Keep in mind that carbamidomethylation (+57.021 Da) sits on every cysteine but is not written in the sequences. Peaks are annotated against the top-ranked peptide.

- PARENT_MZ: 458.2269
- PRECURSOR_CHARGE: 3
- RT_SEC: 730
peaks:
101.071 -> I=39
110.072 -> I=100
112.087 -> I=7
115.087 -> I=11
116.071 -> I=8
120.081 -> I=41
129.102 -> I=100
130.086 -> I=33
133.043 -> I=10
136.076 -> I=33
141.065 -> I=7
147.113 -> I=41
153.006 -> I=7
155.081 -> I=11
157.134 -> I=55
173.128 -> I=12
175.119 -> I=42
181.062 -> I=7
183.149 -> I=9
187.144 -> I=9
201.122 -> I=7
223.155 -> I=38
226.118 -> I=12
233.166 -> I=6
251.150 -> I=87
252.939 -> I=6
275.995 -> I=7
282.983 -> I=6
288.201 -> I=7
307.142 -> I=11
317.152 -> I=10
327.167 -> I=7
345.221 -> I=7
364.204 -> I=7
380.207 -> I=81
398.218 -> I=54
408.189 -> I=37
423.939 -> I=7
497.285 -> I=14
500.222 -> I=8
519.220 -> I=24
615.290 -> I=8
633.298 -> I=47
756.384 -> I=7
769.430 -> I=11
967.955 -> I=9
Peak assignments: {"y1 +K": 147.113, "y2 +C": 307.142, "y3 +T": 408.189, "y5 +PQ": 633.298, "y5^2": 317.152, "b2 +HL": 251.150, "b3 +F": 398.218, "b4 +V": 497.285, "y1-H2O": 129.102, "y1-NH3": 130.086, "y4-NH3": 519.220, "y5-H2O": 615.290, "b3-H2O": 380.207, "a2": 223.155, "PQ internal": 226.118, "PQT internal": 327.167, "imm Q": 101.071, "imm H": 110.072, "imm F": 120.081, "imm C(cam)": 133.043}
Best candidate: HLFVQDPQTCK
Confidence: very high, 99%
Mods: only the fixed ones
Elemental formula: C60H93N17O18S
Calculated mass: 1371.6605 Da
Bonds covered: 7 of 10
Species: Homo sapiens
Precursor neutral mass: 1371.659 Da

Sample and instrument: The sample was taken from Homo sapiens. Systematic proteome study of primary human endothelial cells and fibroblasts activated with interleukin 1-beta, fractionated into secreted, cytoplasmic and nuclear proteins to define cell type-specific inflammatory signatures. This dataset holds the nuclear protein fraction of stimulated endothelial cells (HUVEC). Sample details: strain: HUVEC (primary human umbilical vein endothelial cells); material: endothelial cells; treatment: interleukin 1-beta; extract: nuclear protein fraction; method: label-free DDA, Q Exactive. Proteins were subjected to digestion with trypsin. Fragmented by HCD.